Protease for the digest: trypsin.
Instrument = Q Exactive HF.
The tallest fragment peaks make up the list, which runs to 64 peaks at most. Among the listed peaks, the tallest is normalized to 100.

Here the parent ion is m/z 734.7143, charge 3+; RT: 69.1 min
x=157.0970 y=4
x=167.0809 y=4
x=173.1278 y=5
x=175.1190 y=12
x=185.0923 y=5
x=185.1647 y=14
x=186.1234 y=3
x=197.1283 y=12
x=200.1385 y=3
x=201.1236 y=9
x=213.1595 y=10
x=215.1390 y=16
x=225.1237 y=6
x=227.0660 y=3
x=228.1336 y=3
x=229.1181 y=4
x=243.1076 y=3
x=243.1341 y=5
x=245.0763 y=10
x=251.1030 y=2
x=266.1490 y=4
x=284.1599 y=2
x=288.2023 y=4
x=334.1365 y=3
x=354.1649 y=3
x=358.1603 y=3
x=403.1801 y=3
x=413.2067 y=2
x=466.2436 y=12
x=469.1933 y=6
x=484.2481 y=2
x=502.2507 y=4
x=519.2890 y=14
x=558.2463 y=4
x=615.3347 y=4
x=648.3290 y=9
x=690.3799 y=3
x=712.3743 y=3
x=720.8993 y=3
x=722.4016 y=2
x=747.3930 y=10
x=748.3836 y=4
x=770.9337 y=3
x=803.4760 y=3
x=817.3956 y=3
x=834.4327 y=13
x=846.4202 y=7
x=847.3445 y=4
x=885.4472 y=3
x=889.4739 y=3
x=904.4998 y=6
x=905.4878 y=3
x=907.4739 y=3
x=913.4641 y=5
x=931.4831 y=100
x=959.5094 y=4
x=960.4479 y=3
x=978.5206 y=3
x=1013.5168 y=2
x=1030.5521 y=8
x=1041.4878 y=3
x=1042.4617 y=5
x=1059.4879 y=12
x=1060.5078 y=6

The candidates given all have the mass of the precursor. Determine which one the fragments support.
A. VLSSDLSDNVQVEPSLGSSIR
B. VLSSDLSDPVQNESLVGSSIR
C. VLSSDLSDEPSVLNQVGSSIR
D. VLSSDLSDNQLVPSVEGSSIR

Answer: D
b and y ions matched: 7 for A, 8 for B, 7 for C and 14 for D.

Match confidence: near certain
Fragment assignments:
ion	m/z
y9	931.4831
y5	519.2890
a2	185.1647
y8	834.4327
b10	1059.4879
y1	175.1190
int. VP	197.1283
y9++	466.2436
b2	213.1595
y7	747.3930
y6	648.3290
int. LS	201.1236
y10	1030.5521
int. PS	185.0923
y9-H2O	913.4641
int. LS-CO	173.1278
b10-NH3	1042.4617
b6	615.3347
int. PS-H2O	167.0809
int. DL	229.1181
b5	502.2507
int. PS-CO	157.0970
y2	288.2023
int. VPS-H2O	266.1490
b8	817.3956
b10-H2O	1041.4878
int. LSSD	403.1801
int. NQ	243.1076
int. VPS	284.1599
y10-NH3	1013.5168